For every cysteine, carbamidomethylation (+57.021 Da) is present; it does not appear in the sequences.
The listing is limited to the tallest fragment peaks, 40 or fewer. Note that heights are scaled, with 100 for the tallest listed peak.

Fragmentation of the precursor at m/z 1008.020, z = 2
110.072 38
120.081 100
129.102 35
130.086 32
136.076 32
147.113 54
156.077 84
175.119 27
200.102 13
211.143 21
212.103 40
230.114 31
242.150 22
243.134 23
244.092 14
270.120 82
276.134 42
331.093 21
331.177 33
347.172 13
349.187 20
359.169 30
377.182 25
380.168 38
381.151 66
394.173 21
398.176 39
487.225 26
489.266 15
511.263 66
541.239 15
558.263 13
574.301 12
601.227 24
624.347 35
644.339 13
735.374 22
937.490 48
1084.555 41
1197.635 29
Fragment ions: 120.081 -> Imm-F, 156.077 -> y1, 270.120 -> y3, 381.151 -> y4-NH3, 511.263 -> y5, 937.490 -> y9, 276.134 -> internal FQ, 1084.555 -> y10, 212.103 -> b3-H2O, 398.176 -> y4, 110.072 -> Imm-H, 380.168 -> y4-H2O, 624.347 -> y6, 230.114 -> b3, 359.169 -> b4-H2O, 1197.635 -> y11, 377.182 -> b4, 243.134 -> internal LE, 242.150 -> internal QL, 735.374 -> y7-NH3, 349.187 -> a4, 200.102 -> internal QA, 347.172 -> internal FQA, 558.263 -> b6-H2O
What it could be:
  AGTFQALELFGQQLLQGGH, probability 99%
Mods: none | Chemical formula: C91H139N25O27 | Calculated mass: 2014.0272 Da | Matched intensity: 71% | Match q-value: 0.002 | Organism: Spodoptera frugiperda | Observed mass: 2014.025 Da

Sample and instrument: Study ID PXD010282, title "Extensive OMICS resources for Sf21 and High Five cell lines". Species listed for the study: Spodoptera frugiperda and Trichoplusia ni. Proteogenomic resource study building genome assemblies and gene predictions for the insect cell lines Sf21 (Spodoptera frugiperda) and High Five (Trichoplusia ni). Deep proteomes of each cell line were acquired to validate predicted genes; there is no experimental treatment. Sample conditions: strain: Sf21; material: cells; extract: tryptic peptides, high pH reversed-phase prefractionated; method: MaxQuant Andromeda peak list, HCD FTMS. Digestion enzyme: trypsin. Multiply charged fragments may be listed at their singly charged m/z, since the data were charge-deconvoluted.